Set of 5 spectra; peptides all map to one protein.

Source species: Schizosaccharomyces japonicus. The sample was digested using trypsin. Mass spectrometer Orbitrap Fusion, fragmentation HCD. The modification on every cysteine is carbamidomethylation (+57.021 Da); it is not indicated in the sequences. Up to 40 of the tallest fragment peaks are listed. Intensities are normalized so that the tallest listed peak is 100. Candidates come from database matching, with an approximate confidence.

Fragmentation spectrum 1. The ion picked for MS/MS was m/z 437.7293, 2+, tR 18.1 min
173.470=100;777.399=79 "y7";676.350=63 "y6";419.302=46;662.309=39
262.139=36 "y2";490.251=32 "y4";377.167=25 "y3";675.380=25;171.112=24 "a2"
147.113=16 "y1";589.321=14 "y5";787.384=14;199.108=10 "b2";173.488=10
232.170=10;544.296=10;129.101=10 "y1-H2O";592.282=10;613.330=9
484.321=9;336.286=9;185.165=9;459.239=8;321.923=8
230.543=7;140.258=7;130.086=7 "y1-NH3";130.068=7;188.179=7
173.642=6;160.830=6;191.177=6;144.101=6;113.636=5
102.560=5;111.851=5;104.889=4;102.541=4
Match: PTSVLDDK (99%)

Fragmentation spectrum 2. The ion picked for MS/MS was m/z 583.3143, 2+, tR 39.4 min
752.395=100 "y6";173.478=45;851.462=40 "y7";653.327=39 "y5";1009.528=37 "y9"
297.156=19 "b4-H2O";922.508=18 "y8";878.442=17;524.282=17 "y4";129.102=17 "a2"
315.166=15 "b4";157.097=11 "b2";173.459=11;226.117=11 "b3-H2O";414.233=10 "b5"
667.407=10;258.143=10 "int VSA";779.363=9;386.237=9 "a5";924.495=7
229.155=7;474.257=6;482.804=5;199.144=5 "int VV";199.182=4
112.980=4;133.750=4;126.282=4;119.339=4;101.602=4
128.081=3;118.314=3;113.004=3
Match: GVSAVVEYVSR (99%)

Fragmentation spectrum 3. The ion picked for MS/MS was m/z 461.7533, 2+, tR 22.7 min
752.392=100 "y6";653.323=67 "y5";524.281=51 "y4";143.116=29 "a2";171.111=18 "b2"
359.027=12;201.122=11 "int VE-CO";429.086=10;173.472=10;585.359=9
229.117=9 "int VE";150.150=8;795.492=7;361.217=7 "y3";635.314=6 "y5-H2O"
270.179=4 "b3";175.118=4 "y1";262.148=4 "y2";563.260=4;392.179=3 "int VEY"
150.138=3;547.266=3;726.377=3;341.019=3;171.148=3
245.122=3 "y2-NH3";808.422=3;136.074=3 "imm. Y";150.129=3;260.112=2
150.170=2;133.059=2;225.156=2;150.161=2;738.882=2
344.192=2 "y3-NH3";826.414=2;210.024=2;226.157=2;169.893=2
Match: AVVEYVSR (99%)

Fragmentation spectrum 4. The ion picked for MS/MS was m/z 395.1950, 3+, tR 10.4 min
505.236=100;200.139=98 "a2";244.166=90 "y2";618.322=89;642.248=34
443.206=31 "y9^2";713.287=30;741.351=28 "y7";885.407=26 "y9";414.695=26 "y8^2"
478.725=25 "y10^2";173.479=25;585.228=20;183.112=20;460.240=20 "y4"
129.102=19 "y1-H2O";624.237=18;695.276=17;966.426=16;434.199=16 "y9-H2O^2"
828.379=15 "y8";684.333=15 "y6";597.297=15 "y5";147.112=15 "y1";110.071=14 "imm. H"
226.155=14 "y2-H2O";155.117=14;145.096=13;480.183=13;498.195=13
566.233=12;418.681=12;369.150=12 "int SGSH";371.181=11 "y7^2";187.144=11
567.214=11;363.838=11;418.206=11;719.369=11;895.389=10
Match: NLAGSGSHSEPK (99%)

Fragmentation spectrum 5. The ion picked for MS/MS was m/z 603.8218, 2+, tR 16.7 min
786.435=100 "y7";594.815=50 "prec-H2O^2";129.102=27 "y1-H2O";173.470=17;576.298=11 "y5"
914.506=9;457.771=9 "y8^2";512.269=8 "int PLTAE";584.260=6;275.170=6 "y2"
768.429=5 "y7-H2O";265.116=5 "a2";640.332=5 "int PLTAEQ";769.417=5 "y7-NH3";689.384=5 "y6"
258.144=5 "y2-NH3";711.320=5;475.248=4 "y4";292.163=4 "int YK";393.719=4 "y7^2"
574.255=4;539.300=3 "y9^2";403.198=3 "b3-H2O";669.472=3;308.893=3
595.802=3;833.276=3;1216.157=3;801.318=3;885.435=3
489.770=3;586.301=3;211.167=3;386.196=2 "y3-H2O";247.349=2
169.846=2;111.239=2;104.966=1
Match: EYKPLTAEQK (99%)

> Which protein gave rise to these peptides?
Reticulon-like protein (rtn1, B6JZ25).

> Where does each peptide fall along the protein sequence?
NLAGSGSHSEPK (67-78), PTSVLDDK (101-108), EYKPLTAEQK (212-221), GVSAVVEYVSR (271-281), AVVEYVSR (274-281).

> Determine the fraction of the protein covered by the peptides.
10% coverage, from 41 of 425 residues.